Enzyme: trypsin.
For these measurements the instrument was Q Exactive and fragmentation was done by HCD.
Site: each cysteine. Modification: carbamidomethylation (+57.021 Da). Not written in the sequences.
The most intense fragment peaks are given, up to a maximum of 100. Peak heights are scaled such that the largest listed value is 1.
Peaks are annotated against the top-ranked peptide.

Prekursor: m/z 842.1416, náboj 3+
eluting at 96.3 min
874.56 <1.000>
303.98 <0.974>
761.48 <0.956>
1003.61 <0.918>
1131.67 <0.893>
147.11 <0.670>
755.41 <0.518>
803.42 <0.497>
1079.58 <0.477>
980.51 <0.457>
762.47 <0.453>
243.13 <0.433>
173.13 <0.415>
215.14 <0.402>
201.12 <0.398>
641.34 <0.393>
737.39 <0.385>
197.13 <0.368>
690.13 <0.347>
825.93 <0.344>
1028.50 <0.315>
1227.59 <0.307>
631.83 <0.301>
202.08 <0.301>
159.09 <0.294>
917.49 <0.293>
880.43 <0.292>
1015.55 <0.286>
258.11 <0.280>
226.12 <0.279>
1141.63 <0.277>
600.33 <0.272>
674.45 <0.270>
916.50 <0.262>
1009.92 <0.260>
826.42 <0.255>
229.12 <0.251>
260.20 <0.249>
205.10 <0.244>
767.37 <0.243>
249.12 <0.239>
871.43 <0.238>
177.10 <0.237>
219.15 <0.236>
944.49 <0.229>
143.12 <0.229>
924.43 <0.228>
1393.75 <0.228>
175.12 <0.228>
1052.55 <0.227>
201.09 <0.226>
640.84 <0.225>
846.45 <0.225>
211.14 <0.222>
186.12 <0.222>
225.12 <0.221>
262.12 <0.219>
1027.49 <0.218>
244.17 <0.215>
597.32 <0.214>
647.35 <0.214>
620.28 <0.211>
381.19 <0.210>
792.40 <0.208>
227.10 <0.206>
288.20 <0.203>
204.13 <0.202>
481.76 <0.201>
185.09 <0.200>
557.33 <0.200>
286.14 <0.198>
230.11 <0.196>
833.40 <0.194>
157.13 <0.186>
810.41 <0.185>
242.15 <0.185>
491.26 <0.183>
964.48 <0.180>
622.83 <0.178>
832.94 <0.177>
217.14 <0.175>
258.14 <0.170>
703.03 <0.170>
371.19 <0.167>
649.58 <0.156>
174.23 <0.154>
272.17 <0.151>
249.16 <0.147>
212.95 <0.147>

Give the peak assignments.
147.11 -> y1 | 215.14 -> a2 | 225.12 -> b2-H2O | 243.13 -> b2 | 260.20 -> y2 | 371.19 -> internal LQE | 481.76 -> b8-H2O²⁺ | 557.33 -> y10-H2O²⁺ | 597.32 -> b10²⁺ | 631.83 -> b11-H2O²⁺ | 640.84 -> b11²⁺ | 674.45 -> y6 | 737.39 -> b6-H2O | 755.41 -> b6 | 761.48 -> y7 | 825.93 -> b14²⁺ | 874.56 -> y8 | 917.49 -> b16-NH3²⁺ | 980.51 -> b8 | 1003.61 -> y9 | 1079.58 -> b9 | 1131.67 -> y10 | 1141.63 -> y20²⁺ | 1393.75 -> b12

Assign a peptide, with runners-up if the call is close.
ELVERQPQVNSLQEISSTLLIK
Chance of being right: 99%